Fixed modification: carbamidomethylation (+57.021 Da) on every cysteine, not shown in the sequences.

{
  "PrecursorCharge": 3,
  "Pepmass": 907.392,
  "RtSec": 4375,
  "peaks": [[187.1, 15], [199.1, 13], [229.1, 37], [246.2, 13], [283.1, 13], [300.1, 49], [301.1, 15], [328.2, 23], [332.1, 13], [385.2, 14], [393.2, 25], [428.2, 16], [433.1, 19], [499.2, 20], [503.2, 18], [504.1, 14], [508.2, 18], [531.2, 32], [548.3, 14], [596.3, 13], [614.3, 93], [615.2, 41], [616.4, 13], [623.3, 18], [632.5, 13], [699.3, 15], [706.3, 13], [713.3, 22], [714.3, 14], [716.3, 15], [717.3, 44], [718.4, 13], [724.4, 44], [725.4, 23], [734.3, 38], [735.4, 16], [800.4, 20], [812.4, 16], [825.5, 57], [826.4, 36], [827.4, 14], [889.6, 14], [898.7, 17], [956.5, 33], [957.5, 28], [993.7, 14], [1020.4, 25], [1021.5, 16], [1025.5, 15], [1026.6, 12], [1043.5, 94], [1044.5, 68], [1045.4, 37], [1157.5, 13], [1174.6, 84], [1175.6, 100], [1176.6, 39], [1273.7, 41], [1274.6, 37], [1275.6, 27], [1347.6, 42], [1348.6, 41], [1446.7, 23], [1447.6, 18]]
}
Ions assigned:
ion	m/z
y2	246.2
y3	393.2
y4	508.2
y5	623.3
y6	724.4
y7	825.5
y8	956.5
y9	1043.5
y10	1174.6
y11	1273.7
b3	229.1
b4	328.2
b5	385.2
b6	548.3
b8	734.3
y9-H2O	1025.5
y10-NH3	1157.5
b6-NH3	531.2
b8-H2O	716.3
b8-NH3	717.3
y6-H2O or a8	706.3
b8-NH3 isotope	718.4
y6 isotope	725.4
b8 isotope	735.4
y7 isotope	826.4
y9 isotope	1044.5
y11 isotope	1274.6
Leading candidate: GGNVGYGEPSDQ[+0.9840]ADVVMSMTTDDFVK
Conf.: 60%
Alternative assignments: GGNVGYGEPSDQADVVMSMTTDDFVK as its M+1 isotope (25%); none of these (15%)
From protein: Hydroxysteroid dehydrogenase-like protein 2 (HSDL2, Q6YN16) | Location: 353-378 | Observed mass: 2719.154 Da

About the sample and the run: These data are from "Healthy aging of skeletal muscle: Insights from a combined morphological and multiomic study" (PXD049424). The specimen is from Homo sapiens. Enzyme used for proteolysis: trypsin. The fragmentation method was HCD, and the measurements were made on Orbitrap Fusion Lumos. The fragment scans are low resolution (about ±0.5 m/z).